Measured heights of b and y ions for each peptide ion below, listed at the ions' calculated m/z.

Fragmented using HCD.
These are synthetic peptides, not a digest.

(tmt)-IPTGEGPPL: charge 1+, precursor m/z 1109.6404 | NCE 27
'229.155','2.0' "y2"; '326.207','20.0' "y3"; '343.254','38.0' "b1"
'383.229','6.0' "y4"; '440.307','2.0' "b2"; '541.355','7.0' "b3"
'569.293','2.0' "y6"; '598.376','5.0' "b4"; '670.341','1.0' "y7"
'727.419','36.0' "b5"; '767.393','100.0' "y8"; '784.440','36.0' "b6"
'881.493','6.0' "b7"

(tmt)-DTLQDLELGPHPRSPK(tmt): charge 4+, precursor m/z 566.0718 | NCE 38
'345.197','9.1' "b1"; '349.880','1.8' "y7³⁺"; '368.887','7.3' "y8³⁺"
'376.276','47.3' "y1"; '406.582','5.5' "y9³⁺"; '407.261','30.9' "y5²⁺"
'446.245','45.5' "b2"; '473.328','10.9' "y2"; '475.790','7.3' "y6²⁺"
'487.291','3.6' "y11³⁺"; '524.317','41.8' "y7²⁺"; '552.827','100.0' "y8²⁺"
'559.329','52.7' "b3"; '609.369','96.4' "y9²⁺"; '673.891','63.6' "y10²⁺"
'687.387','16.4' "b4"; '730.433','18.2' "y11²⁺"; '787.946','20.0' "y12²⁺"
'802.414','63.6' "b5"; '813.514','3.6' "y5"; '915.498','7.3' "b6"
'1044.541','9.1' "b7"

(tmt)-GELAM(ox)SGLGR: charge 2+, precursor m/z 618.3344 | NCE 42
'175.119','89.0' "y1"; '232.140','15.0' "y2"; '287.192','25.0' "b1"
'345.224','6.0' "y3"; '354.179','6.0' "y7²⁺"; '402.246','59.0' "y4"
'416.234','96.0' "b2"; '489.278','40.0' "y5"; '529.318','73.0' "b3"
'600.355','100.0' "b4"; '747.391','4.0' "b5"; '834.423','3.0' "b6"
'891.444','6.0' "b7"

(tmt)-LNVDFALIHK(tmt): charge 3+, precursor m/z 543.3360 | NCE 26
'257.171','67.0' "y2²⁺"; '313.713','28.0' "y3²⁺"; '343.254','1.0' "b1"
'370.255','13.0' "y4²⁺"; '376.276','36.0' "y1"; '405.774','4.0' "y5²⁺"
'457.297','1.0' "b2"; '479.308','27.0' "y6²⁺"; '513.335','100.0' "y2"
'556.366','2.0' "b3"; '626.419','26.0' "y3"; '626.866','12.0' "b9²⁺"
'643.377','2.0' "y9²⁺"; '671.393','29.0' "b4"; '739.503','6.0' "y4"
'810.540','1.0' "y5"; '818.461','13.0' "b5"; '889.498','40.0' "b6"
'1002.582','35.0' "b7"; '1115.666','16.0' "b8"

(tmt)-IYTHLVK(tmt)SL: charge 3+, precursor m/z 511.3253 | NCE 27
'110.071','21.0' "immonium H"; '219.134','3.0' "y2"; '372.716','100.0' "b4²⁺"
'394.776','8.0' "y5²⁺"; '429.258','69.0' "b5²⁺"; '463.305','9.0' "y6²⁺"
'478.792','23.0' "b6²⁺"; '506.318','3.0' "b2"; '576.392','61.0' "y3"
'607.365','21.0' "b3"; '675.460','68.0' "y4"; '744.424','29.0' "b4"
'788.544','22.0' "y5"

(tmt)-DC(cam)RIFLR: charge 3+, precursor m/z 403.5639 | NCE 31
'175.119','15.0' "y1"; '288.203','4.0' "y2"; '331.168','7.0' "b3²⁺"
'345.197','58.0' "b1"; '387.710','3.0' "b4²⁺"; '432.747','100.0' "y6²⁺"
'435.271','15.0' "y3"; '461.244','8.0' "b5²⁺"; '505.228','3.0' "b2"
'517.786','4.0' "b6²⁺"; '548.355','11.0' "y4"

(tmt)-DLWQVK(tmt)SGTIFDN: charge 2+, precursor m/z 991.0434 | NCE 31
'345.197','50.0' "b1"; '458.281','50.0' "b2"; '614.876','40.0' "b6²⁺"
'644.361','30.0' "b3"; '658.392','20.0' "b7²⁺"; '686.903','10.0' "b8²⁺"
'737.427','60.0' "b9²⁺"; '772.419','40.0' "b4"; '793.969','70.0' "b10²⁺"
'867.503','40.0' "b11²⁺"; '871.488','20.0' "b5"; '925.017','100.0' "b12²⁺"
'1110.599','10.0' "y8"

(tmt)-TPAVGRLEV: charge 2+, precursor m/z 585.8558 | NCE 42
'118.086','5.0' "y1"; '247.129','3.0' "y2"; '331.218','100.0' "b1"
'360.213','3.0' "y3"; '406.253','32.0' "b6²⁺"; '420.751','1.0' "y8²⁺"
'428.271','1.0' "b2"; '462.795','4.0' "b7²⁺"; '499.308','54.0' "b3"
'516.314','3.0' "y4"; '527.316','12.0' "b8²⁺"; '573.336','11.0' "y5"
'598.376','28.0' "b4"; '655.398','12.0' "b5"; '672.404','15.0' "y6"
'743.441','12.0' "y7"; '840.494','60.0' "y8"

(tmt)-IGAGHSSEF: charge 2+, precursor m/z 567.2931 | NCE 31
'166.086','11.0' "y1"; '295.129','5.0' "y2"; '333.200','95.0' "b5²⁺"
'343.254','6.0' "b1"; '367.659','2.0' "y7²⁺"; '376.716','85.0' "b6²⁺"
'382.161','3.0' "y3"; '400.276','4.0' "b2"; '420.232','38.0' "b7²⁺"
'471.313','11.0' "b3"; '484.754','100.0' "b8²⁺"; '528.334','99.0' "b4"
'606.252','4.0' "y5"; '665.393','52.0' "b5"; '752.425','20.0' "b6"
'791.332','7.0' "y8"; '839.457','8.0' "b7"

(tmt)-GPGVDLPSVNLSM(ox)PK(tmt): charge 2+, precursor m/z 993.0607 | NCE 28
'287.192','19.0' "b1"; '376.276','5.0' "y1"; '384.244','1.0' "b2"
'441.266','5.0' "b3"; '473.328','94.0' "y2"; '517.299','2.0' "y7²⁺"
'540.334','16.0' "b4"; '609.342','1.0' "y9²⁺"; '620.364','7.0' "y3"
'655.361','100.0' "b5"; '707.396','8.0' "y4"; '768.445','36.0' "b6"
'820.480','3.0' "y5"; '849.969','4.0' "y14²⁺"; '865.498','1.0' "b7"
'934.523','6.0' "y6"; '1033.591','1.0' "y7"; '1051.599','4.0' "b9"
'1165.641','3.0' "b10"; '1217.676','8.0' "y9"; '1278.725','2.0' "b11"
'1330.760','7.0' "y10"; '1365.758','3.0' "b12"; '1512.793','2.0' "b13"

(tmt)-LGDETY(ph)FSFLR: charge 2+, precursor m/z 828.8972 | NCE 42
'175.119','100.0' "y1"; '288.203','20.0' "y2"; '343.254','36.0' "b1"
'400.276','12.0' "b2"; '435.271','11.0' "y3"; '515.303','66.0' "b3"
'522.303','8.0' "y4"; '644.345','22.0' "b4"; '669.372','7.0' "y5"
'745.393','23.0' "b5"; '912.402','5.0' "y6"; '988.423','14.0' "b6"
'1013.449','5.0' "y7"; '1142.492','8.0' "y8"; '1314.540','7.0' "y10"

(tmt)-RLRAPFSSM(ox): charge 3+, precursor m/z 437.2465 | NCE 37
'166.053','100.0' "y1"; '193.639','8.5' "b1²⁺"; '253.085','21.9' "y2"
'328.232','31.7' "b3²⁺"; '363.750','14.6' "b4²⁺"; '386.271','13.4' "b1"
'412.277','21.9' "b5²⁺"; '485.811','81.7' "b6²⁺"; '529.327','51.2' "b7²⁺"
'572.843','34.2' "b8²⁺"; '655.456','4.9' "b3"; '823.546','6.1' "b5"

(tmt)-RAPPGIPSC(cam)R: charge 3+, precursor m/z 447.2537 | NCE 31
'175.119','14.0' "y1"; '193.639','11.0' "b1²⁺"; '229.158','8.0' "b2²⁺"
'260.121','40.0' "y4²⁺"; '277.684','5.0' "b3²⁺"; '326.211','5.0' "b4²⁺"
'335.150','2.0' "y2"; '354.721','31.0' "b5²⁺"; '386.271','7.0' "b1"
'393.700','3.0' "y7²⁺"; '411.263','35.0' "b6²⁺"; '422.182','13.0' "y3"
'442.226','15.0' "y8²⁺"; '457.308','6.0' "b2"; '459.790','4.0' "b7²⁺"
'503.306','16.0' "b8²⁺"; '519.234','100.0' "y4"; '583.321','8.0' "b9²⁺"
'632.318','3.0' "y5"; '689.340','11.0' "y6"; '708.435','16.0' "b5"
'786.393','12.0' "y7"; '821.519','12.0' "b6"; '883.445','12.0' "y8"
'954.483','2.0' "y9"

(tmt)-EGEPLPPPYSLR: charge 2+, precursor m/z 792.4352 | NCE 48
'175.119','44.0' "y1"; '288.203','7.0' "y2"; '359.213','48.0' "b1"
'366.706','3.0' "y6²⁺"; '375.235','7.0' "y3"; '416.234','41.0' "b2"
'538.298','3.0' "y4"; '545.277','100.0' "b3"; '635.351','12.0' "y5"
'642.330','42.0' "b4"; '732.404','17.0' "y6"; '755.414','42.0' "b5"
'829.457','27.0' "y7"; '942.541','2.0' "y8"; '1039.594','15.0' "y9"
'1225.658','5.0' "y11"; '1409.751','1.0' "b11"